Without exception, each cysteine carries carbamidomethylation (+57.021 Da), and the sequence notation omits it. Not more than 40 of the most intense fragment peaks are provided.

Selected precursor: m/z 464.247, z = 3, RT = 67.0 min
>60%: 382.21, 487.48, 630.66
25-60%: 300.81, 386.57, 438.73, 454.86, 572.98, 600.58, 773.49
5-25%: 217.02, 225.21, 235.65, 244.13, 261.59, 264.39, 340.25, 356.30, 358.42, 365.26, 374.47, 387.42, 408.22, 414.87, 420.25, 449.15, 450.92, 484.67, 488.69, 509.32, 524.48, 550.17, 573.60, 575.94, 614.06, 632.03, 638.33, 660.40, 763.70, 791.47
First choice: MIHDMYLLQVK - very strong, 99%
Modifications: none | Share of listed intensity explained: 48% | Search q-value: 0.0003 | Precursor neutral mass: 1389.719 Da
Assigned peaks:
m/z 374.47: y3
m/z 487.48: y4
m/z 600.58: y5
m/z 300.81: y5 2+
m/z 763.70: y6
m/z 630.66: y10 2+
m/z 791.47: b6
m/z 509.32: b8 2+
m/z 573.60: b9 2+
m/z 356.30: y3-H2O
m/z 614.06: b10-H2O 2+
m/z 382.21: b3 or y6 2+

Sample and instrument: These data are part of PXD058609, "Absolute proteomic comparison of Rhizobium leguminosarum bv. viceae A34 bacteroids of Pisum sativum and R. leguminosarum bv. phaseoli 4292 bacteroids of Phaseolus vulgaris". Experimental condition: material: root nodule bacteroids. Enzyme: trypsin. Peptides were fragmented with CID and the spectra were recorded on LTQ Orbitrap. Fragment tolerance: 0.5 m/z.